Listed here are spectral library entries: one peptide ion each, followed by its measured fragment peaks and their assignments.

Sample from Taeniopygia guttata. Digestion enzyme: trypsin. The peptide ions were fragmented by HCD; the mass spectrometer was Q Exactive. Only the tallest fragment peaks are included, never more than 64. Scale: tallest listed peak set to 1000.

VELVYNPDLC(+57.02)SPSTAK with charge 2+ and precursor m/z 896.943
125.082  55
129.066  64
129.102  108 = y1-H2O
130.086  125 = y1-NH3
136.075  220 = Y immonium
147.113  260 = y1
147.148  56
175.119  69
185.094  75 = int. SP
185.165  116 = int. LV-CO
201.123  256 = a2
204.134  243
213.159  128 = int. LV
214.155  58
216.097  56
229.094  73
229.118  1000 = b2
235.118  110
237.123  110
242.149  108
243.133  78 = int. EL
265.115  64
277.887  58
292.890  53
342.202  868 = b3
413.276  89
477.265  63
488.966  54
503.281  215 = y5
576.339  57
590.316  98 = y6
750.349  76 = y7
832.382  54
863.409  62
1075.512  858 = y10
1130.199  85
1189.535  383 = y11
1352.615  506 = y12
1377.615  70
1451.675  68 = y13
Reliability: secure

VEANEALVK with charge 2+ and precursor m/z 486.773
70.066  15
72.081  1000 = V immonium
84.045  33 = E-H2O immonium
84.081  58 = K-NH3 immonium
86.097  378 = L/I immonium
100.076  16
101.071  22
102.055  103 = E immonium
118.087  11
129.102  66 = y1-H2O
130.086  41 = y1-NH3
131.118  15
136.076  40
141.102  11
147.113  94 = y1
152.070  13
155.082  10
174.055  12
183.113  32
186.086  23 = int. AN
201.089  10 = int. EA
201.123  428 = a2
204.134  27
229.118  227 = b2
244.093  21 = int. NE
246.181  59 = y2
249.159  16
281.150  12
291.166  33
297.121  17 = int. EAN-H2O
300.156  13 = b3
315.130  67 = int. EAN
359.264  39 = y3
369.138  24
386.167  50 = int. ANEA
404.250  13
428.214  18 = int. NEAL
430.302  45 = y4
471.256  16
482.224  18
497.198  18
499.250  45
515.210  10
559.342  18 = y5
581.295  11
598.320  12
628.296  14
661.352  16
673.386  40 = y6
744.425  207 = y7
855.456  19 = y8-H2O
858.411  12
873.467  87 = y8
Reliability: secure

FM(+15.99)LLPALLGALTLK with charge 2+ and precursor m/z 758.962
110.734  42
120.081  207 = F immonium
129.102  37 = y1-H2O
147.113  40 = y1
169.098  39 = int. PA
175.118  19
185.165  21
186.123  17
197.128  20 = int. LT-H2O
199.180  65 = int. LL-CO
201.123  17
203.118  60
213.159  18
214.086  623
215.140  17 = int. LT
227.175  80 = int. LL
231.113  52 = b2-CH4SO
242.150  35 = int. LGA
260.197  26 = y2
261.127  48 = int. M(+15.99)L
278.085  70
282.181  72 = int. LPA
289.121  32
295.111  1000 = b2
310.212  22
344.196  75 = b3-CH4SO
355.233  20 = int. ALLG
361.244  37 = y3
367.270  18
374.208  62 = int. M(+15.99)LL
380.200  36 = a3
390.181  36 = b3-H2O
395.265  45 = int. LLPA
402.202  31
408.195  861 = b3
410.239  22
438.273  29
440.255  35
457.280  19 = b4-CH4SO
474.329  61 = y4
493.283  88 = a4
495.330  32
521.277  54 = b4
523.323  113 = int. PALLGA
545.353  46
602.387  97 = y6
608.412  36
636.407  83
644.411  20
715.472  73 = y7
719.443  89
737.458  53
740.432  18
749.487  18
828.562  36 = y8
832.525  44
850.541  22
899.593  31 = y9
915.436  23
978.637  33 = y10-H2O
996.644  908 = y10
1078.498  21
1109.726  88 = y11
1222.814  106 = y12
Reliability: secure

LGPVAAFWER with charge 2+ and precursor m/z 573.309
84.045  97 = E-H2O immonium
84.081  179
86.097  1000 = L/I immonium
86.103  33
86.596  27
87.056  31
88.040  19
91.141  19
100.077  33
101.071  122
102.056  29 = E immonium
103.870  18
110.072  36
115.087  65 = int. AA-CO
120.081  173 = F immonium
127.087  128 = int. GP-CO
128.072  19
128.082  51
129.066  142
129.103  146
130.066  18
130.087  33
132.539  20
136.076  24
143.082  40 = int. AA
143.118  70 = a2
145.097  24
147.113  77
155.081  308 = int. GP
159.091  27 = W immonium
169.099  27
169.133  986 = int. PV-CO
171.113  103 = b2
173.093  33
175.119  238 = y1
183.113  19
189.086  19
195.210  19
197.128  361 = int. PV
200.138  20
201.123  24
216.099  23
226.118  25
226.155  99
232.074  19
244.129  22
254.149  129 = int. GPV
268.165  226 = b3
297.193  35
304.162  29 = y2
325.187  71 = int. GPVA
339.240  61 = a4
362.204  27
367.231  20 = b4
410.279  19
481.317  21
490.241  87 = y3
637.312  190 = y4
708.346  445 = y5
779.383  958 = y6
878.452  273 = y7
975.502  78 = y8
1032.540  151
1033.524  27
Reliability: secure

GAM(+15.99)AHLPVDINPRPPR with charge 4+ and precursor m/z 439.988
121.084  45
128.082  48
129.066  211 = b2
129.103  583
130.086  225
133.043  61
136.076  297
138.055  45
141.102  175
143.082  43
143.106  50
143.118  1000
146.060  61
147.113  374
152.070  47
157.097  38
157.133  43
169.097  47
169.133  276
171.113  391
173.128  130
175.119  270 = y1
183.112  45
185.092  50
185.165  163
186.124  42
187.145  56
191.082  41
197.129  185
199.180  119
201.123  174
203.139  45
209.103  148
213.087  53
213.160  54
217.081  45
223.154  38
234.145  52
237.122  39
251.149  120
274.155  55
275.209  225
283.144  51
292.140  52
312.155  60
322.185  56 = y8^3
341.182  151
356.138  131
369.223  117 = y3
390.235  57
425.255  120 = y7^2
456.202  44 = a5
482.769  52 = y8^2
484.191  53 = b5
487.288  237
532.302  108 = y9^2
574.316  133
580.828  170 = y10^2
605.352  51 = y5-NH3
638.378  42
687.400  65
719.385  38 = y6-NH3
847.431  62
1138.828  38
Reliability: secure